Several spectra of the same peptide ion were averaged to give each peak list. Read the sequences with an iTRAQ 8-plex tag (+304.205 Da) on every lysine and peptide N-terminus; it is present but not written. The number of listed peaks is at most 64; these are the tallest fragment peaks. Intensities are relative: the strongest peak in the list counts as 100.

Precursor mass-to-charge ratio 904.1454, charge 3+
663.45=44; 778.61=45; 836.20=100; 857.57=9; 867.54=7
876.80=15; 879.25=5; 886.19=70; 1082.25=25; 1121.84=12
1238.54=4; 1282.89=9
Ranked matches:
1) NDIHEVGPM(ox)EEVVYDLVK | about even
Assigned peaks:
y3: 663.45
y4: 778.61
b12++: 836.20
b13-H2O++ or b13-NH3++: 876.80
b17-H2O++ or y7-H2O: 1121.84

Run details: organism=Arabidopsis thaliana. Peptide fragmentation: CID. Fragment m/z values are accurate only to about 0.5.